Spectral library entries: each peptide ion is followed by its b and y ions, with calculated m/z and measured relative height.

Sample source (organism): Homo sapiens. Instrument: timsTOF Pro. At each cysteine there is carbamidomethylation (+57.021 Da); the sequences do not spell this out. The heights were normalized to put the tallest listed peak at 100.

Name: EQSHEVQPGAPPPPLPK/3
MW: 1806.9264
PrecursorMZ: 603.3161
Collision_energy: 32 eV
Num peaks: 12
244.166 100 y2
357.250 46 y3
454.302 42 y4
468.215 17 b8 2+
532.244 34 b10 2+
648.408 23 y6
677.823 67 b13 2+
726.349 29 b14 2+
732.404 46 y14 2+
775.920 10 y15 2+
782.891 39 b15 2+
831.418 26 b16 2+

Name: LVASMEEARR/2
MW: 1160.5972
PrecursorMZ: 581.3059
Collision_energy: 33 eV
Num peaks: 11
213.160 100 b2
284.197 46 b3
402.257 83 y3
531.300 38 y4
631.312 38 b6
660.342 62 y5
791.383 27 y6
878.415 77 y7
949.452 91 y8
987.493 57 b9
1048.520 42 y9

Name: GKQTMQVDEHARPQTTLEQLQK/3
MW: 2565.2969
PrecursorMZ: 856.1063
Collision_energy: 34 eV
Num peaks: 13
314.182 33 b3
546.270 42 b5
671.378 69 y11 2+
674.329 94 b6
773.397 54 b7
839.947 63 y14 2+
897.461 46 y15 2+
946.995 100 y16 2+
1011.024 79 y17 2+
1076.544 39 y18 2+
1127.068 66 y19 2+
1146.574 42 b20 2+
1191.098 33 y20 2+